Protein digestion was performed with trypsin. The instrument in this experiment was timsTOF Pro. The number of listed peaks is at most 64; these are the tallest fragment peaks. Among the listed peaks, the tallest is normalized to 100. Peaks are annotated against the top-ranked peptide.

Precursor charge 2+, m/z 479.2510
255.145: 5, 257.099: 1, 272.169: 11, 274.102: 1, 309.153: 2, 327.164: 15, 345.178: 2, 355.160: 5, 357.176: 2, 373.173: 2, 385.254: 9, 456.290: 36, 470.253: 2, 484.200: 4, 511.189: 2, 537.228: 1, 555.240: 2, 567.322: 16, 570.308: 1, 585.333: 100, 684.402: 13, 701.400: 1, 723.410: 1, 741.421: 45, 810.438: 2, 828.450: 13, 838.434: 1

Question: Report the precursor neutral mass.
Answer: Using (m/z − 1.00728) × 2, the mass is 956.487 Da.

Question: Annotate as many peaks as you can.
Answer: 272.169 -> y(2) +PR; 385.254 -> y(3) +I; 456.290 -> y(4) +A; 585.333 -> y(5) +E; 684.402 -> y(6) +V; 741.421 -> y(7) +G; 828.450 -> y(8) +S; 274.102 -> b(3) +ESG; 373.173 -> b(4) +V; 255.145 -> y(2)-NH3; 567.322 -> y(5)-H2O; 723.410 -> y(7)-H2O; 810.438 -> y(8)-H2O; 355.160 -> b(4)-H2O; 484.200 -> b(5)-H2O; 555.240 -> b(6)-H2O; 345.178 -> a(4); 357.176 -> internal GVEA

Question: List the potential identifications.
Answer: ESGVEAIPR
Conf.: confident